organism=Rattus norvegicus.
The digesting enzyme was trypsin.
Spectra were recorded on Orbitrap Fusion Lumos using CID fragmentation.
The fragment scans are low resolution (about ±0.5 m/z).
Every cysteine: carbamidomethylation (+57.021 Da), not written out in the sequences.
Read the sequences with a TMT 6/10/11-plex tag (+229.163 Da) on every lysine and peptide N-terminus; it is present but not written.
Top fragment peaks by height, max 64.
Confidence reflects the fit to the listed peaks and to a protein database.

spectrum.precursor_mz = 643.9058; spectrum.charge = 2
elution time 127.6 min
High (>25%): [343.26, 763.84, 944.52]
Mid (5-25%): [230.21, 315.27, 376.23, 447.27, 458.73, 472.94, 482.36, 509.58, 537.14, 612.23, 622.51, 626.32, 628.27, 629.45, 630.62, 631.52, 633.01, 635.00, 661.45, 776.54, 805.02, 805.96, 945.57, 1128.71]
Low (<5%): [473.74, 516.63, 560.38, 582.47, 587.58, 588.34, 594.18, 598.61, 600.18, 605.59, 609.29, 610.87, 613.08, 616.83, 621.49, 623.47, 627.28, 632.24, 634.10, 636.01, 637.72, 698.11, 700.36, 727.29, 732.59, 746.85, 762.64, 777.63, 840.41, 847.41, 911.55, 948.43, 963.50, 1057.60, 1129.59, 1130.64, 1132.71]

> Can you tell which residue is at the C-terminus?
Lysine (K).

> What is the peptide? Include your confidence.
IPADTLAK (prob. 0.99)

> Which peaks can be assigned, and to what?
a(1): 315.27
b(1): 343.26
y(1): 376.23
y(2): 447.27
y(7)^2: 472.94
y(3): 560.38
b(4): 626.32
b(4)+i: 627.28
parent-H2O^2: 635.00
y(4): 661.45
b(5): 727.29
y(5): 776.54
y(5)+i: 777.63
b(6): 840.41
y(6): 847.41
b(7): 911.55
y(7): 944.52
y(7)+i: 945.57